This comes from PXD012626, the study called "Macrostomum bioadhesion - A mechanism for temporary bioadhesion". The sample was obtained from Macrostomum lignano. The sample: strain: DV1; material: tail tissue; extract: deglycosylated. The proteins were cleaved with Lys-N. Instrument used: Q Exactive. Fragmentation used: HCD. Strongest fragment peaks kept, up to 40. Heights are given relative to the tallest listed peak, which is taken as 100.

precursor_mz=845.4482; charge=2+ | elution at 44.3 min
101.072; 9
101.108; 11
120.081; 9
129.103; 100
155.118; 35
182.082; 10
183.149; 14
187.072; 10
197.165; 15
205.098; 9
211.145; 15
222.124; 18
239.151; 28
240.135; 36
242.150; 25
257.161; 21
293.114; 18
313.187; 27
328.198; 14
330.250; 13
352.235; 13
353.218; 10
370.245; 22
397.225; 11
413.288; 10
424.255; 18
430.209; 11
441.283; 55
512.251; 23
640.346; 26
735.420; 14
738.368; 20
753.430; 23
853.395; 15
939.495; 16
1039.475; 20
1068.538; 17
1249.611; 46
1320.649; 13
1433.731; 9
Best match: KQLAPIWDKLGEEY 0.99
Calculated monoisotopic mass: 1688.8774 Da
Matched intensity: 69%
Stretches of unproven order: K1-Q2, P5-I6, K9-E13
Labelled peaks:
- b4, 441.283
- y10, 1249.611
- b2-17, 240.135
- b2-18, 239.151
- int(QLA), 313.187
- int(PIWDK), 640.346
- int(QL), 242.150
- int(PIWDKL), 753.430
- int(PIWD), 512.251
- b3, 370.245
- b2, 257.161
- y6, 738.368
- y8, 1039.475
- y2-18, 293.114
- b4-17, 424.255
- y7, 853.395
- int(PI), 211.145
- int(PI-28), 183.149
- y11, 1320.649
- b3-18, 352.235
- int(PIW), 397.225
- a1, 101.108
- int(WDK), 430.209
- b3-17, 353.218
- int(GE), 187.072
- y1, 182.082
- a4, 413.288
- y12, 1433.731
- imm. Q, 101.072